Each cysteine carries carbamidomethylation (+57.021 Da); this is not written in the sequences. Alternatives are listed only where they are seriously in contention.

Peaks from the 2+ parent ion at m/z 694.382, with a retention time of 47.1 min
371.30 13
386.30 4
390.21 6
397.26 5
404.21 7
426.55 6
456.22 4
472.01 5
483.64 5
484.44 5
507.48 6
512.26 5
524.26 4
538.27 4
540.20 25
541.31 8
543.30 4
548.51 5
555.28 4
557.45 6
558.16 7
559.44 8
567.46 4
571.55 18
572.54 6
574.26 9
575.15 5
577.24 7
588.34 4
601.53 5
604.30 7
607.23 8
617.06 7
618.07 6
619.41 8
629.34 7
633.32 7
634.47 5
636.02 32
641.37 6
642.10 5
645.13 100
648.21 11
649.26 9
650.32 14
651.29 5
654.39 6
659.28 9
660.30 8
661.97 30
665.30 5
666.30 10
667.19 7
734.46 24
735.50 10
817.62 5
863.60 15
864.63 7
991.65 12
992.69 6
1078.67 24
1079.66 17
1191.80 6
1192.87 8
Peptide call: VPLSQEYSLPVR (firm)
Formula: C63H102N16O19
Theoretical neutral mass: 1386.7507 Da
Share of listed intensity explained: 52%
Bond coverage: 9 of 11
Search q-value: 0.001
Taxon: Trypanosoma cruzi
Residues whose order the peaks leave open: P10-R12
Peak assignments:
ion	m/z
y(3)	371.30
b(4)	397.26
y(4)	484.44
b(5)-H2O	507.48
y(9)^2	540.20
y(5)	571.55
y(5) 13C	572.54
y(11)-H2O^2	636.02
y(11)^2	645.13
b(6)	654.39
y(6)	734.46
y(6) 13C	735.50
b(7)	817.62
y(7)	863.60
y(7) 13C	864.63
y(8)	991.65
y(8) 13C	992.69
y(9)	1078.67
y(9) 13C	1079.66
y(10)	1191.80

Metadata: Source species: Trypanosoma cruzi Dm28c. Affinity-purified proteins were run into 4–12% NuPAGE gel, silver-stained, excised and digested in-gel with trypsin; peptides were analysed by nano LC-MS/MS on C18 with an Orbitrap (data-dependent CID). Experimental condition: strain: Dm28c; genotype: wild type. Enzymatic digestion was performed using trypsin. MS instrument: LTQ Orbitrap XL ETD. Fragment m/z values are accurate only to about 0.5.